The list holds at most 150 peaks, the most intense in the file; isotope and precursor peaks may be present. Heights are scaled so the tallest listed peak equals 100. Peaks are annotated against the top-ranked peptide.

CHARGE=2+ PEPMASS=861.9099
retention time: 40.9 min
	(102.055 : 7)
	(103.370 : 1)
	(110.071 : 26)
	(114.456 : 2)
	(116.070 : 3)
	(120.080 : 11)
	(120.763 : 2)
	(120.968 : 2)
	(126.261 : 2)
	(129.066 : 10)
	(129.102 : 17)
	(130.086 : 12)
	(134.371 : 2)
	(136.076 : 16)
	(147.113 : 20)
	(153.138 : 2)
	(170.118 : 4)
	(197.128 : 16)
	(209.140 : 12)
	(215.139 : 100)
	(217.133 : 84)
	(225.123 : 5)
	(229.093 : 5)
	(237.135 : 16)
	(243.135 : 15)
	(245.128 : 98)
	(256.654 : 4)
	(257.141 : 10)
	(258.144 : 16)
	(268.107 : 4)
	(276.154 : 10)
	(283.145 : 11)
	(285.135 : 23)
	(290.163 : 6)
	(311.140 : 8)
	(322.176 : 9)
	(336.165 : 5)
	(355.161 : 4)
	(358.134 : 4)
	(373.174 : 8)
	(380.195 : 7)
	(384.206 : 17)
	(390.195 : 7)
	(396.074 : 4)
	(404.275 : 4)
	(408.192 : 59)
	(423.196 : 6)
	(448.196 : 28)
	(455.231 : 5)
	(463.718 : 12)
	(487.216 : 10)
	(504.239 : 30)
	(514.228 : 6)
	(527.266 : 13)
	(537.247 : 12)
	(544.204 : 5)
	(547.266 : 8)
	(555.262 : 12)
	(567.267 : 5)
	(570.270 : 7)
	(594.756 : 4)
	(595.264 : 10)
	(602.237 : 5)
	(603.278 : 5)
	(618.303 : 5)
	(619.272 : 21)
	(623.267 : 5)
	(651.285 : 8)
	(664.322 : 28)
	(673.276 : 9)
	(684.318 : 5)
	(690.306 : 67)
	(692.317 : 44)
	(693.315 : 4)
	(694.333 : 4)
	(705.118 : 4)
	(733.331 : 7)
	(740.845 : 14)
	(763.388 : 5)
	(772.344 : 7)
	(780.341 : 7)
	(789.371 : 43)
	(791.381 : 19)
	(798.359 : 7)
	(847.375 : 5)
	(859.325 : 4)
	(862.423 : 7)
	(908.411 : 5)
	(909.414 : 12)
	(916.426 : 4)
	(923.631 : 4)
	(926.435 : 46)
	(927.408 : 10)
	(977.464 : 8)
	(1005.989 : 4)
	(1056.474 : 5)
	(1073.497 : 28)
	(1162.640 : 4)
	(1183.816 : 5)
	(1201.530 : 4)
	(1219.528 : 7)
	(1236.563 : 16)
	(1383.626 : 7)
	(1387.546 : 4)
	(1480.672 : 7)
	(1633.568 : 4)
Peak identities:
y1 147.113
y2 276.154
y3 390.195
y4 504.239
y5 619.272
y6 690.306
y7 789.371
y8 926.435
y8++ 463.718
y9 1073.497
y9++ 537.247
y10 1236.563
y11 1383.626
y11++ 692.317
y12 1480.672
y12++ 740.845
b2 243.135
y1-H2O 129.102
y1-NH3 130.086
y2-H2O 258.144
y3-NH3 373.174
y4-NH3 487.216
y5-NH3 602.237
y6-NH3 673.276
y7-NH3 772.344
y8-H2O 908.411
y8-NH3 909.414
y9-NH3 1056.474
y10-NH3 1219.528
b2-H2O 225.123
b3-H2O 322.176
b7-H2O 916.426
b13-NH3++ 780.341
a1 102.055
a2 215.139
internal-HV-CO 209.140
internal-PF-CO 217.133
internal-NN 229.093
internal-HV 237.135
internal-PF 245.128
internal-FY-CO 283.145
internal-FH 285.135
internal-FY 311.140
internal-NNE 358.134
internal-PFY 408.192
internal-HVAD 423.196
internal-YFH 448.196
internal-YFHV 547.266
internal-PFYF 555.262
internal-FYFH 595.264
internal-PFYFHV 791.381
imm(H) 110.071
imm(F) 120.080
imm(Y) 136.076
Match: EIPFYFHVADNNEK, confident
PTMs: none | Intensity explained: 78% | Observed mass: 1721.805 Da

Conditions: Spectra were acquired by HCD fragmentation. No biological sample was used; the peptides were synthesised.